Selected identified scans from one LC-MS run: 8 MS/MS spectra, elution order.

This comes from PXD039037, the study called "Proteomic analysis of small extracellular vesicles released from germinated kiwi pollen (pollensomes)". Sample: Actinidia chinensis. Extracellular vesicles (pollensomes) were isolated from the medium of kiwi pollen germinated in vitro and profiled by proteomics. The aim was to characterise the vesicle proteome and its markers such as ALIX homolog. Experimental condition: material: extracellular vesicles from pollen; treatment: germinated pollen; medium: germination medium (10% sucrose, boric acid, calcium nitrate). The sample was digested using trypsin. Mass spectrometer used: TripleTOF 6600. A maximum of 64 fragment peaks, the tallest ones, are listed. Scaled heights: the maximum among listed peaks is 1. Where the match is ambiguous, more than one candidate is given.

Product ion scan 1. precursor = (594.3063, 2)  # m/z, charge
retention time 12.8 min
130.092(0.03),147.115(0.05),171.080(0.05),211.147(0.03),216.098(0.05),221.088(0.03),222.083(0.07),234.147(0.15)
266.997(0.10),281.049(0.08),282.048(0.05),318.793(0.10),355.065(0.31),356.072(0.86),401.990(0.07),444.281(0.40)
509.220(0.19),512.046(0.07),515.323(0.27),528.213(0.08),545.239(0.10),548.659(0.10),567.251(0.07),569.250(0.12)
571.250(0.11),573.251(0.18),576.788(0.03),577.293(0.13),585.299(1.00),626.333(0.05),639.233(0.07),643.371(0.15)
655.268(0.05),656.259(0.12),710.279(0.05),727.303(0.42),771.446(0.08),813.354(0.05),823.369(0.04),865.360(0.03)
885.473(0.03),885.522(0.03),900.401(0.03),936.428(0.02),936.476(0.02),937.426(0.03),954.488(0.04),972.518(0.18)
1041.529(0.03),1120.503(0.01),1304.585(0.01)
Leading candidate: QSSNQQAPISK, probability 99%
Modifications: none
Bond coverage: 8 of 10
Protein match: Polyol transporter like (CEY00_Acc31066, A0A2R6PAM5)
Neutral mass: 1186.598 Da
Peaks accounted for:
147.115  y1
211.147  PI internal
216.098  b2
234.147  y2
444.281  y4
515.323  y5
528.213  b5-17
545.239  b5
585.299  prec-18^2+
643.371  y6
655.268  b6-18
656.259  b6-17
727.303  b7-17
771.446  y7
823.369  b8-18
885.473  y8
936.476  b9-18
937.426  b9-17
954.488  y9-18
972.518  y9
1041.529  y10-18

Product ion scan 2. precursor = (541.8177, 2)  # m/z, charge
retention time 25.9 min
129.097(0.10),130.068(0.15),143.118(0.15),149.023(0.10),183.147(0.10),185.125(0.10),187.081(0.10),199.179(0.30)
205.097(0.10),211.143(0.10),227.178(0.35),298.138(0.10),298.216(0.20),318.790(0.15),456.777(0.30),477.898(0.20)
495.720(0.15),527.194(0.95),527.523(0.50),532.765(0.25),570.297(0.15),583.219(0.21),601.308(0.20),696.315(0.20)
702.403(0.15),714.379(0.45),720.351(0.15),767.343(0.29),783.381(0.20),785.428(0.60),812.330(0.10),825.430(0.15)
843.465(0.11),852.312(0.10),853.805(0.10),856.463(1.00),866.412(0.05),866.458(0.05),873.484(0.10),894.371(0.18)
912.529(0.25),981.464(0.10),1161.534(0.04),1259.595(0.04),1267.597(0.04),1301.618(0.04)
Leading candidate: LLAALQNSPR, probability 90%
Modifications: none
Bond coverage: 4 of 9
Neutral mass: 1081.621 Da
Peaks accounted for:
199.179  a2
227.178  b2
298.216  b3
601.308  y5
714.379  y6
785.428  y7
856.463  y8

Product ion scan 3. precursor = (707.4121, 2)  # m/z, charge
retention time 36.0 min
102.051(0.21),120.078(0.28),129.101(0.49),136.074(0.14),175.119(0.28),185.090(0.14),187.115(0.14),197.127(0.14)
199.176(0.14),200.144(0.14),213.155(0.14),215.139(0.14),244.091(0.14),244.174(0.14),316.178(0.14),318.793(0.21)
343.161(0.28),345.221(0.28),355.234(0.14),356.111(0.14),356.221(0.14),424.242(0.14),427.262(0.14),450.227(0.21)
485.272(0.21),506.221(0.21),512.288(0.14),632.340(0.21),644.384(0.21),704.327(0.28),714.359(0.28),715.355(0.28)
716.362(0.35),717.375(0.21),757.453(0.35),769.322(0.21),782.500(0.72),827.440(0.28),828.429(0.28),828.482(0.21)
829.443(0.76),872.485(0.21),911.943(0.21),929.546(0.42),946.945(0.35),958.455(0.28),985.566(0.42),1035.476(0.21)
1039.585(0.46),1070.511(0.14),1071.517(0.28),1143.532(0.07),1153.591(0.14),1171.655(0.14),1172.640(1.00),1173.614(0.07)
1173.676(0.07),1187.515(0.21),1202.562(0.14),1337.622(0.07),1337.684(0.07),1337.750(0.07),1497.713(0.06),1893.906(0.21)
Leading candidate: LKNEFPNLLGIR, probability 90%
Modifications: none
Bond coverage: 5 of 11
Protein match: UDP-4-keto-6-deoxy-D-glucose 3,5-epimerase/UDP-4-keto-L-rhamnose 4-keto-reductase (CEY00_Acc10023, A0A2R6R4P6)
Neutral mass: 1412.810 Da
Peaks accounted for:
120.078  F immonium
175.119  y1
345.221  y3
485.272  b4
632.340  b5
782.500  y7
929.546  y8
1172.640  y10

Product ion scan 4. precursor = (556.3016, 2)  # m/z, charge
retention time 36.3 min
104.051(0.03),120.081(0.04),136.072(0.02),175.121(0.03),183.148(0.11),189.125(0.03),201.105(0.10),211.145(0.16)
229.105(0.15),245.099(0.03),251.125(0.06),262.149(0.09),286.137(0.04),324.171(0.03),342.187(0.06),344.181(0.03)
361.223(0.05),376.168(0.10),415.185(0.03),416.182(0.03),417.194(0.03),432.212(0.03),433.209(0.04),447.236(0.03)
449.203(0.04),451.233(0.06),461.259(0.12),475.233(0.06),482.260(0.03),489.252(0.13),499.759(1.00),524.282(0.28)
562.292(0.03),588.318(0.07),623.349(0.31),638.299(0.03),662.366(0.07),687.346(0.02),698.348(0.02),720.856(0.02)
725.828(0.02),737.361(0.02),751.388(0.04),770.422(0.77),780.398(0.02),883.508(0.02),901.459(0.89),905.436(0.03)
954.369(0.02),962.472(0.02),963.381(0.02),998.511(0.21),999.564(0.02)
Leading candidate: LPMFVYVSR, probability 99%
Modifications: none
Bond coverage: 8 of 8
Neutral mass: 1110.589 Da
Peaks accounted for:
104.051  M immonium
120.081  F immonium
175.121  y1
183.148  a2
211.145  b2
262.149  y2
324.171  b3-18
342.187  b3
361.223  y3
376.168  PMF internal
451.233  y7^2+
461.259  a4
489.252  b4
499.759  y8^2+
524.282  y4
588.318  b5
623.349  y5
638.299  PMFVY internal
751.388  b6
770.422  y6
901.459  y7
998.511  y8

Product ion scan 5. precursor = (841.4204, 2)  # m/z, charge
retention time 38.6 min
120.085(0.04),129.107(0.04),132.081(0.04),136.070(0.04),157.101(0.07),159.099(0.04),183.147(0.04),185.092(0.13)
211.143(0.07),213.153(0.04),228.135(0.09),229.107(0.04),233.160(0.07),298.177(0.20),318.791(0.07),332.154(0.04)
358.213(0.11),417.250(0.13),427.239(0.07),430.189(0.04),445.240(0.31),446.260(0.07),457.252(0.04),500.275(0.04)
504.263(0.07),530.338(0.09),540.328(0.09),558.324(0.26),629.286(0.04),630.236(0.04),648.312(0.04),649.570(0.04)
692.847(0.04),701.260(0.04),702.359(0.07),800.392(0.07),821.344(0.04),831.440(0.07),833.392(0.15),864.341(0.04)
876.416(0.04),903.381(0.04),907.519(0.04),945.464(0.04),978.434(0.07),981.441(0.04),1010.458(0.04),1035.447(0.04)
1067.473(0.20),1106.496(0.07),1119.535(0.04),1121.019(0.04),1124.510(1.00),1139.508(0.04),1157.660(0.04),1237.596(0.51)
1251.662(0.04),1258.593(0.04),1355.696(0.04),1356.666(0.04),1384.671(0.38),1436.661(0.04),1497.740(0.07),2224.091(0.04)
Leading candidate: SPIFLGSFDDVEEVK, probability 99%
Modifications: none
Bond coverage: 8 of 14
Neutral mass: 1680.826 Da
Peaks accounted for:
185.092  b2
211.143  PI internal
298.177  b3
358.213  PIF internal
417.250  a4
427.239  b4-18
445.240  b4
504.263  y4
540.328  b5-18
558.324  b5
692.847  y12^2+
831.440  b8-18
833.392  y7
1067.473  y9
1106.496  y10-18
1124.510  y10
1237.596  y11
1384.671  y12
1436.661  b13
1497.740  y13

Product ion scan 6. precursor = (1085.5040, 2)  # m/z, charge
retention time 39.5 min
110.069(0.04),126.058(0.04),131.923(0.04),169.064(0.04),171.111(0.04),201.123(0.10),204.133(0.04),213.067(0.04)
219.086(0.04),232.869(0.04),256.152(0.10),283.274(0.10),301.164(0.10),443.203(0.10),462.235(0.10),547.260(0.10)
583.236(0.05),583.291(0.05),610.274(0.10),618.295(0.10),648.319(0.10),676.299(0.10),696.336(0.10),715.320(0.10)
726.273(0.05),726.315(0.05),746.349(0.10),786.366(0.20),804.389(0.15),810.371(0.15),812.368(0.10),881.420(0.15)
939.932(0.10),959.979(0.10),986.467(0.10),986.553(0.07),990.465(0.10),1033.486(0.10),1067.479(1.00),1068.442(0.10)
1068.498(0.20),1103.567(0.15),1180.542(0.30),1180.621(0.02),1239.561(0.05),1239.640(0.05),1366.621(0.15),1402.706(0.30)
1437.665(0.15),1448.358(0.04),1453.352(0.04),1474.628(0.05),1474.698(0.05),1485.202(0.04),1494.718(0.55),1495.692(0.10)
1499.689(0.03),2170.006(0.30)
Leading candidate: SFGPWTGAWIGEAGGAYNSGGK, probability 99%
Modifications: none
Bond coverage: 11 of 21
Protein match: Heparanase-like protein (CEY00_Acc31481, A0A2R6PBL8)
Neutral mass: 2168.993 Da
Peaks accounted for:
171.111  IG internal
204.133  y2
462.235  y5
676.299  b6
696.336  y7
715.320  b7-18
786.366  b8-18
810.371  y9
881.420  y10
939.932  y19^2+
990.465  b9
1033.486  y21-17^2+
1067.479  y12
1180.542  y13
1366.621  y14
1437.665  y15
1474.698  b15
1494.718  y16
2170.006  prec

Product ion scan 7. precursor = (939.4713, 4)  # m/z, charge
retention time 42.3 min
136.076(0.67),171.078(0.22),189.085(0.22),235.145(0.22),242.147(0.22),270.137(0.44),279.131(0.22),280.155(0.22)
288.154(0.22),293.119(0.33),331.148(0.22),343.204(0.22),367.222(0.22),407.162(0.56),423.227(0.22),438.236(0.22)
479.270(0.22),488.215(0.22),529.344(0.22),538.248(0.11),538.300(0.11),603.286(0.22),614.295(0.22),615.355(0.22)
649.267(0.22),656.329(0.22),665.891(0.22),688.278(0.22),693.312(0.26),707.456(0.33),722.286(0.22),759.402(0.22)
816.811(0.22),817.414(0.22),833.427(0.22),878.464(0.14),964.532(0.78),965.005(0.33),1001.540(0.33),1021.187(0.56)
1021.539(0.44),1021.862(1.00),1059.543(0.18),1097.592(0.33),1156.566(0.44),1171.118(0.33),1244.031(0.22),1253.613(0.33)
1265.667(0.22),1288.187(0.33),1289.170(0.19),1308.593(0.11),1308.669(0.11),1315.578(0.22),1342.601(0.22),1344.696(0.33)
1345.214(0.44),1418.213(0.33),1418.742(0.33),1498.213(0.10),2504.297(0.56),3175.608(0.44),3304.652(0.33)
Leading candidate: STVYENPEFLAYFHEATPQAELGFLNIGSRPTR, probability 90%
Modifications: none
Bond coverage: 13 of 32
Protein match: phosphoenolpyruvate carboxylase (CEY00_Acc28561, A0A2R6PH86)
Neutral mass: 3753.856 Da
Peaks accounted for:
136.076  Y immonium
171.078  b2-18
189.085  b2
288.154  b3
488.215  NPEF internal
665.891  y12^2+
878.464  y16^2+
964.532  y18^2+
1021.187  y27^3+
1097.592  y20^2+
1156.566  y30^3+
1171.118  y21^2+
1344.696  y24^2+
1418.213  y25^2+
2504.297  y22
3175.608  y28
3304.652  y29

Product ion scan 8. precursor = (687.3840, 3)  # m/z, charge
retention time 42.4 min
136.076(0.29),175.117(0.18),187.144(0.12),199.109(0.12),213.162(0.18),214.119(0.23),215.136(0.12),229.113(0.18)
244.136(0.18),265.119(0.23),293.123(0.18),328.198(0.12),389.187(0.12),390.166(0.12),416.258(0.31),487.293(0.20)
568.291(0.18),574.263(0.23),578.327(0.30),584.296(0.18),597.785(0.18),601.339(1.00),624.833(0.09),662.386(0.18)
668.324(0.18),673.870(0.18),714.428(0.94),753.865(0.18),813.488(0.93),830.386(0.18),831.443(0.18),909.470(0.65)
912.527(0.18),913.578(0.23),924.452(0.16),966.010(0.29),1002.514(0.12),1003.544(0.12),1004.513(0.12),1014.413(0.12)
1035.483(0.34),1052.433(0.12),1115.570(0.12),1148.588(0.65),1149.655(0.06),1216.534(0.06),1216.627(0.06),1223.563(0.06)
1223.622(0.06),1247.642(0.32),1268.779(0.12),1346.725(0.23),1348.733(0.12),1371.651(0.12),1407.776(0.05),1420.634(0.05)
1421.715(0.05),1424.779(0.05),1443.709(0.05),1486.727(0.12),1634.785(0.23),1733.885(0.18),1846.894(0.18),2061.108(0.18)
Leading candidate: DIYTGDKLEIVVLNAAGIR, probability 90%
Modifications: none
Bond coverage: 9 of 18
Protein match: Proteasome subunit beta (CEY00_Acc16095, A0A2R6QPG3)
Neutral mass: 2059.130 Da
Peaks accounted for:
136.076  Y immonium
175.117  y1
229.113  b2
328.198  y3-17
416.258  y4
487.293  y5
601.339  y6
673.870  b12^2+
714.428  y7
813.488  y8
1035.483  b9
1148.588  b10
1247.642  b11
1346.725  b12